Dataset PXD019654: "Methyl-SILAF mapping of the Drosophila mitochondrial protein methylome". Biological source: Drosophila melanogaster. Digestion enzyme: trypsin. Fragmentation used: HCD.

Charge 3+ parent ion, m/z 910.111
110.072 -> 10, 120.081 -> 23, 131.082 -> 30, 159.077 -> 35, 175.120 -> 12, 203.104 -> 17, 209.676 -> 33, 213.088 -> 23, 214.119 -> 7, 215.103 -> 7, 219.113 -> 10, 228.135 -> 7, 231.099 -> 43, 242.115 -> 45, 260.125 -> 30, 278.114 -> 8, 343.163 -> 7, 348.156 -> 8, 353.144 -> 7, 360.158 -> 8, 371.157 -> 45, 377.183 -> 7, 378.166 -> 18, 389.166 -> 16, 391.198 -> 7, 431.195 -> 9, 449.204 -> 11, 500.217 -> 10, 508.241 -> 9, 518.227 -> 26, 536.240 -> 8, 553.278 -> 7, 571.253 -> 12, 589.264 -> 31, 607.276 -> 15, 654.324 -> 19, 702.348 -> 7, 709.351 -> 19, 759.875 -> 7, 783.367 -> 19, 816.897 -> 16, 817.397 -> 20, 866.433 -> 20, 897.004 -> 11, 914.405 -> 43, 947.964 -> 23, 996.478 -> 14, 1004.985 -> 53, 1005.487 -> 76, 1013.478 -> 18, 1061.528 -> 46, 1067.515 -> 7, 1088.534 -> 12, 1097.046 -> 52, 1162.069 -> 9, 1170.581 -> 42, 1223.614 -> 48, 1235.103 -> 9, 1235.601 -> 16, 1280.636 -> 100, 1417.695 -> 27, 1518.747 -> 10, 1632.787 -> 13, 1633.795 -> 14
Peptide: SATEFAINYVNTHGPLVMETNTYR
ID confidence: 99%
Modified residues: none; Molecular formula: C120H182N32O39S; Calculated mass: 2727.2963 Da; Backbone bonds with an ion: 19 of 23; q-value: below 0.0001; Order not fixed by the main ion series: S1-A2, P15-L16, N21-Y23
Ions assigned: H immonium (110.072); F immonium (120.081); a(2) (131.082); b(2) (159.077); y(1) (175.120); int(TE-CO) (203.104); int(TE-H2O) (213.088); int(VN) (214.119); int(FA) (219.113); int(IN) (228.135); int(TE) (231.099); b(3)-H2O (242.115); b(3) (260.125); int(NY) (278.114); int(EFA) (348.156); int(VME) (360.158); b(4)-H2O (371.157); int(NYV) (377.183); int(TEF) (378.166); b(4) (389.166); int(INY) (391.198); int(ATEF) (449.204); a(5) (508.241); b(5)-H2O (518.227); b(5) (536.240); y(4) (553.278); b(6)-H2O (589.264); b(6) (607.276); y(5) (654.324); b(7)-H2O (702.348); y(12)^2 (709.351); y(13)^2 (759.875); y(6) (783.367); y(14)^2 (816.897); y(14)^2 13C (817.397); y(15)^2 (866.433); y(7) (914.405); y(16)^2 (947.964); y(17)-NH3^2 (996.478); y(17)^2 (1004.985); y(17)^2 13C (1005.487); y(8) (1013.478); y(18)^2 (1061.528); b(20)^2 (1088.534); y(19)^2 (1097.046); y(20)-NH3^2 (1162.069); y(20)^2 (1170.581); y(10) (1223.614); y(21)^2 (1235.103); y(21)^2 13C (1235.601); y(11) (1280.636); y(12) (1417.695); y(13) (1518.747); y(14) (1632.787); y(14) 13C (1633.795)